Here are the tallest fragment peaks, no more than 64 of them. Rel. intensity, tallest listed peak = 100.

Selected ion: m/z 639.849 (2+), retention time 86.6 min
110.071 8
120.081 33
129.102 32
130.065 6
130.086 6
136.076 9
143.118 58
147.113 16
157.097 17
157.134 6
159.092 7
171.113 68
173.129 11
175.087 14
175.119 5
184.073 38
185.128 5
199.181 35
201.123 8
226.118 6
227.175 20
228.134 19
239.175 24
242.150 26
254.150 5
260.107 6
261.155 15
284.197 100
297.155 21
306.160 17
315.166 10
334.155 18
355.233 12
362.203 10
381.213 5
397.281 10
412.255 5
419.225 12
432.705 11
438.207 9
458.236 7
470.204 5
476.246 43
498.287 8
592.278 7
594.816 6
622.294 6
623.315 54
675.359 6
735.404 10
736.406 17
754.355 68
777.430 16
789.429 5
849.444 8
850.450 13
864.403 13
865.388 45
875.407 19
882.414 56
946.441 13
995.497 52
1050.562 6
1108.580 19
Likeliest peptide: GILLQMFGGTNK, probability 99%
Modified residues: none
Calculated mass: 1277.6802 Da
Share of listed intensity explained: 66%
From protein: DNA replication licensing factor MCM4 (A0A0F7SNT7)
Location: 547-558
Labelled peaks:
* 120.08 = F immonium
* 129.10 = y1-H2O
* 130.09 = y1-NH3
* 143.12 = a2
* 147.11 = y1
* 171.11 = b2
* 199.18 = internal IL-CO
* 227.18 = internal IL
* 242.15 = internal LQ
* 260.11 = internal QM
* 261.16 = y2
* 284.20 = b3
* 355.23 = internal LLQ
* 362.20 = y3
* 397.28 = b4
* 419.23 = y4
* 432.71 = y8-H2O²⁺
* 458.24 = y5-H2O
* 476.25 = y5
* 623.32 = y6
* 754.36 = y7
* 864.40 = y8-H2O
* 865.39 = y8-NH3
* 882.41 = y8
* 995.50 = y9
* 1108.58 = y10

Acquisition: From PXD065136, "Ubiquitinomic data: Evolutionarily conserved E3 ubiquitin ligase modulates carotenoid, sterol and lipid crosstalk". Species sampled: Phaffia rhodozyma. Sample conditions: strain: CBS 6938; genotype: wild type; material: cells; time: 12 h culture; extract: K-ε-GG ubiquitin remnant peptide enrichment. enzyme=trypsin. MS instrument: Q Exactive HF-X | fragmentation: HCD.